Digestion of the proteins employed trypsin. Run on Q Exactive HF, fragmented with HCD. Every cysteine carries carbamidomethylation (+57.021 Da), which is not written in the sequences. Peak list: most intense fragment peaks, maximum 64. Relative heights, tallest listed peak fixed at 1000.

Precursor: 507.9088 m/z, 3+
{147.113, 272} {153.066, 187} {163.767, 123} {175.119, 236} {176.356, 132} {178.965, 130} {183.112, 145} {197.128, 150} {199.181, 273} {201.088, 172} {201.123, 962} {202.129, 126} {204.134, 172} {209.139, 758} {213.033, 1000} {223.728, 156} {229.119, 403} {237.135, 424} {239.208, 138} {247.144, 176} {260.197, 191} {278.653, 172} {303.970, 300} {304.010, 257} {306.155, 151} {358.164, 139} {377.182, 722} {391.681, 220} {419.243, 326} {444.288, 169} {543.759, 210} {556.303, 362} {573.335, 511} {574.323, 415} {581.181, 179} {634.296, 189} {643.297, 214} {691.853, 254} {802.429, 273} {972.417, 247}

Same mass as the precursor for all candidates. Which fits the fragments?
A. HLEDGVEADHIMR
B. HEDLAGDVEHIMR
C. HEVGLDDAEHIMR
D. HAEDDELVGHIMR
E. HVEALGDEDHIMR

Answer E: HVEALGDEDHIMR.

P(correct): 99%
Ions assigned: 209.139 -> a2, 237.135 -> b2, 556.303 -> y4, 419.243 -> y3, 972.417 -> y8, 175.119 -> y1, 391.681 -> y6-18(2+), 643.297 -> y11(2+), 634.296 -> y11-18(2+), 278.653 -> y4(2+), 306.155 -> y2